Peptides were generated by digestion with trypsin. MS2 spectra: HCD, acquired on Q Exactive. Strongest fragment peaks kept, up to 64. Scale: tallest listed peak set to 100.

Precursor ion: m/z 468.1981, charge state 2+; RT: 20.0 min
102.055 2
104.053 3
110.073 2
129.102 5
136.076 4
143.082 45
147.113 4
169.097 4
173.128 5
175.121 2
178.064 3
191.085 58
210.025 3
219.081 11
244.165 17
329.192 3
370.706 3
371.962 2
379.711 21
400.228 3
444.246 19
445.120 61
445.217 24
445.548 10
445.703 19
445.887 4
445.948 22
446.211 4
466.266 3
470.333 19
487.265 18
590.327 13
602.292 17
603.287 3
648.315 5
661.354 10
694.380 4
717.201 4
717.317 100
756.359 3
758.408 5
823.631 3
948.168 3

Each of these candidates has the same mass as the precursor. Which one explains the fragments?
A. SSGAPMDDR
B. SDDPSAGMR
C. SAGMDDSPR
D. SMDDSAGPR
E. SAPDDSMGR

Candidate D. The matched b and y ions number 1 for A, 1 for B, 1 for C, 7 for D and 1 for E.

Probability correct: 0.99
Fragment assignments: 717.317 = y7; 191.085 = a2; 487.265 = y5; 602.292 = y6; 219.081 = b2; 400.228 = y4; 329.192 = y3; 104.053 = immonium M; 175.121 = y1